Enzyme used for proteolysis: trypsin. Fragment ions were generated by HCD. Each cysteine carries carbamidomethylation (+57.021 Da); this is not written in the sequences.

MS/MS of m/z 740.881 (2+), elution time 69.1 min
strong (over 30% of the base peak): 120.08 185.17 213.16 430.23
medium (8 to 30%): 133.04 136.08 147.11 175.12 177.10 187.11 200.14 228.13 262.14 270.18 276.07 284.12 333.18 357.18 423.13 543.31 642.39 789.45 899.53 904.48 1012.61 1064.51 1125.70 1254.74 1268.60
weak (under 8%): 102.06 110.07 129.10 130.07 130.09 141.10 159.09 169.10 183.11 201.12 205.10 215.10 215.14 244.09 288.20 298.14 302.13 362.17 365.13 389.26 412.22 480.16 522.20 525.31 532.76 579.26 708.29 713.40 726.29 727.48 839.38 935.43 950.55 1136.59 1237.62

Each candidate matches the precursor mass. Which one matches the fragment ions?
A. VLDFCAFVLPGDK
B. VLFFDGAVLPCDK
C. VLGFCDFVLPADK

Answer: C

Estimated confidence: firm
Fragment assignments: [(120.08, "imm F"), (129.10, "y(1)-H2O"), (130.09, "y(1)-NH3"), (133.04, "imm C(cam)"), (141.10, "internal-PA-CO"), (147.11, "y(1)"), (169.10, "internal-PA"), (177.10, "internal-GF-CO"), (185.17, "a(2)"), (205.10, "internal-GF"), (213.16, "b(2)"), (262.14, "y(2)"), (270.18, "b(3)"), (276.07, "internal-CD"), (284.12, "internal-PAD"), (333.18, "y(3)"), (362.17, "internal-DFV"), (365.13, "internal-GFC"), (412.22, "y(4)-H2O"), (423.13, "internal-FCD"), (430.23, "y(4)"), (480.16, "internal-GFCD"), (522.20, "internal-CDFV"), (525.31, "y(5)-H2O"), (532.76, "y(9)^2"), (543.31, "y(5)"), (642.39, "y(6)"), (789.45, "y(7)"), (839.38, "b(7)"), (904.48, "y(8)"), (1064.51, "y(9)"), (1268.60, "y(11)")]